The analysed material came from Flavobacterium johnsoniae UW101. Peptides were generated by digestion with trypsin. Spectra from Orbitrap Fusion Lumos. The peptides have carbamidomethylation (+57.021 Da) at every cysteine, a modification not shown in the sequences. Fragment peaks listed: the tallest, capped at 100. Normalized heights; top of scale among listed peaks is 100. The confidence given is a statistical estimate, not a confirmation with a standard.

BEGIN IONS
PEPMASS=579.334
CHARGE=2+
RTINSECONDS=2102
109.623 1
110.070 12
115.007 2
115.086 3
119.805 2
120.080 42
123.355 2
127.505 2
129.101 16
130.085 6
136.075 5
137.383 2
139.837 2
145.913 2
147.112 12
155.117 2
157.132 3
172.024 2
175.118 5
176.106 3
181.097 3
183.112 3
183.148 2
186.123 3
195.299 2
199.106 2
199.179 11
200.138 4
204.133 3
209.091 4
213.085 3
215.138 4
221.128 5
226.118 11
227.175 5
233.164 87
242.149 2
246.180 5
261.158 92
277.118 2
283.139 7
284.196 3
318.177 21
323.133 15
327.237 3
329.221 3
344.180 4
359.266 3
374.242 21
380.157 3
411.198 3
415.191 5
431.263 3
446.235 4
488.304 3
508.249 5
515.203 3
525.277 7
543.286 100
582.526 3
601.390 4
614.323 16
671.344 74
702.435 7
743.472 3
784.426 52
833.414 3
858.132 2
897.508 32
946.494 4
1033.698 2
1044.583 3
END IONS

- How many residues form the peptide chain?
  12 residues long.

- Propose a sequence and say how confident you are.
  LFLLGAPQGGGK [confident]

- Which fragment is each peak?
  147.112 is y1, 204.133 is y2, 318.177 is y4, 446.235 is y5, 543.286 is y6, 614.323 is y7, 671.344 is y8, 784.426 is y9, 1044.583 is y11, 261.158 is b2, 374.242 is b3, 897.508 is b9, 129.101 is y1-H2O, 130.085 is y1-NH3, 186.123 is y2-H2O, 233.164 is a2, 199.179 is internal LL-CO, 226.118 is internal PQ, 227.175 is internal LL, 242.149 is internal LGA, 283.139 is internal PQG, 284.196 is internal LLG, 431.263 is internal FLLG, 120.080 is Imm-F

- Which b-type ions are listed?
  b2, b3 and b9.

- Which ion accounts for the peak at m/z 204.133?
  The ion observed at m/z 204.133 is y2. It represents the last 2 residues (GK), charge 1+.

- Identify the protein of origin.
  Bacteroides conjugative transposon integrase-like protein (Fjoh_3592, A5FDV7), residues 183 to 194.

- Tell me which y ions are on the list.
  y1, y2, y4, y5, y6, y7, y8, y9 and y11.